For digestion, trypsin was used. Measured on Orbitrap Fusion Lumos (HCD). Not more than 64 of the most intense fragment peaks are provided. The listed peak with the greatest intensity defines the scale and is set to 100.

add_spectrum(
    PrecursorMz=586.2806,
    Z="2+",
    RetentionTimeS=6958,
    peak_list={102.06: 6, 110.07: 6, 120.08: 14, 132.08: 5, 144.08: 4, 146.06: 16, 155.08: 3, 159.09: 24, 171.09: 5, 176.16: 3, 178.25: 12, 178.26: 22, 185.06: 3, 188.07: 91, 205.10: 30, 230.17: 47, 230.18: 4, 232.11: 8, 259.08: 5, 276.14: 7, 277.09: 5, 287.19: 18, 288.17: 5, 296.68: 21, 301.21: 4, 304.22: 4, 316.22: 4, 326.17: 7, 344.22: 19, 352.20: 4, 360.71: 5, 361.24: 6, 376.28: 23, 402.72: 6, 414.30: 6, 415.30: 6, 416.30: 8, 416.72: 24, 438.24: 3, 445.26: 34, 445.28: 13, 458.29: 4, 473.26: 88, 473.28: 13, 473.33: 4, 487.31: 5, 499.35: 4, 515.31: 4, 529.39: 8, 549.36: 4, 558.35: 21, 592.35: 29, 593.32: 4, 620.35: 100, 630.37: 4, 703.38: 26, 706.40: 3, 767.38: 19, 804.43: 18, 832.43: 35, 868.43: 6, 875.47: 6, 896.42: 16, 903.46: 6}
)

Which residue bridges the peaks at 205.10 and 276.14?
The observed gap, 71.04, agrees with the residue mass of alanine (A), 71.04.

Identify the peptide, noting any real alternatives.
[+229.1629]-GWFM[+15.9949]EAW, 99%

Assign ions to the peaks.
y_1 (205.10) | y_2 (276.14) | b_1 (287.19) | b_2 (473.28) | b_3 (620.35) | b_4 (767.38) | b_5 (896.42) | b_4-CH4SO (703.38) | b_5-CH4SO (832.43) | b_6-CH4SO (903.46) | a_2 (445.28) | a_3 (592.35) | a_5 (868.43) | immonium E (102.06) | immonium F (120.08) | immonium W (159.09) | cleaved tag (230.17)

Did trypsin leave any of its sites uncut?
It has none.

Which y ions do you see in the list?
y1 and y2.

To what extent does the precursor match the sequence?
Compared with the calculated m/z (586.2758), the error amounts to +8.1 ppm.

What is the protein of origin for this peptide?
dTDP-4-dehydrorhamnose 3,5-epimerase (Dhaf_4471, B8FVS1), residues 24 to 30.